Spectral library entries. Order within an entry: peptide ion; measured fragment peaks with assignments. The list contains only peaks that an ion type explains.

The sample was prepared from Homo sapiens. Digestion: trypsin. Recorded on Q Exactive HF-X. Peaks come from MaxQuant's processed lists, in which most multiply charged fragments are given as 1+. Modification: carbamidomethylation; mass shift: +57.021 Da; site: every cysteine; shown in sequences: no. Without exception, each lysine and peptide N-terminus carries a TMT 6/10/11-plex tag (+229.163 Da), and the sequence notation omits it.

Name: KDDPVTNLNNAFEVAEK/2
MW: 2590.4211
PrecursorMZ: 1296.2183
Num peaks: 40
230.171 49 intact tag
376.277 33 y1
487.309 2 y2-18
505.320 16 y2
559.435 5 a1
576.357 26 y3
587.429 13 b1
675.426 16 y4
702.457 32 b2
785.444 5 b10^2
799.474 3 b3-18
804.469 9 y5
817.484 100 b3
914.536 2 b4
951.538 9 y6
985.611 6 a5
1013.606 8 b5
1022.574 6 y7
1096.644 2 b6-18
1114.655 2 b6
1136.619 5 y8
1228.696 11 b7
1250.659 5 y9
1341.781 6 b8
1363.745 3 y10
1455.824 7 b9
1477.787 2 y11
1552.843 2 b10-17
1569.867 3 b10
1578.834 4 y12
1623.880 3 b11-17
1640.904 11 b11
1757.936 4 y14-17
1774.957 15 y14
1787.975 3 b12
1899.990 3 b13-17
1917.016 9 b13
2016.087 3 b14
2216.167 2 b16
2591.434 45 precursor
Posterior probability: 99%